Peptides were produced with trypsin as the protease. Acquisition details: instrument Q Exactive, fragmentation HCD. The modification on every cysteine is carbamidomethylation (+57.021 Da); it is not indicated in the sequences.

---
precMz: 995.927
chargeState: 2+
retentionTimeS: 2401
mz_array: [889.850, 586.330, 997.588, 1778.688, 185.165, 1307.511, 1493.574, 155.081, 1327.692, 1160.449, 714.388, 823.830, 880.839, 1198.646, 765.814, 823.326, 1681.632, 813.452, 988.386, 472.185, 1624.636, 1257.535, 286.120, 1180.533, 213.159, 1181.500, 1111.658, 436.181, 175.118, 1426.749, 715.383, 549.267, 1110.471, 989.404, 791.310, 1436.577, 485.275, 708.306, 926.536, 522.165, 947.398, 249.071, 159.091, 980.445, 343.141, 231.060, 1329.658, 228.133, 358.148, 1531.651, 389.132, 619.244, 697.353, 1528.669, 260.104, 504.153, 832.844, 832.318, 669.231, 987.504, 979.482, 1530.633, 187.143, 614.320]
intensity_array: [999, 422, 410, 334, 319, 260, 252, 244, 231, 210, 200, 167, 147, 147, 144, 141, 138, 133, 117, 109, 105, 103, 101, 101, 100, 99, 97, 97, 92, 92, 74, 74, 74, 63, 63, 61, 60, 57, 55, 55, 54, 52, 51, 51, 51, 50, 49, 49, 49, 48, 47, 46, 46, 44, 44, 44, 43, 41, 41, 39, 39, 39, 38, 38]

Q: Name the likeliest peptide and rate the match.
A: VIPGMGEFGDRYFGTDDD - 99%

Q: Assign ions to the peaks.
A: y2 at 249.07 | y5 at 522.17 | y6 at 669.23 | y8 at 988.39 | y10 at 1160.45 | y11 at 1307.51 | y13 at 1493.57 | y14 at 1624.64 | y15 at 1681.63 | y16 at 1778.69 | y16^2+ at 889.85 | b2 at 213.16 | y2-H2O at 231.06 | y5-H2O at 504.15 | y15-H2O^2+ at 832.32 | y16-H2O^2+ at 880.84 | a2 at 185.17 | internal-PG at 155.08 | internal-PGM at 286.12 | internal-PGMG at 343.14 | internal-PGMGE at 472.19

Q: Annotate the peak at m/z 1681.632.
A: The ion y15 accounts for m/z 1681.632: the last 15 residues (GMGEFGDRYFGTDDD), charge 1+.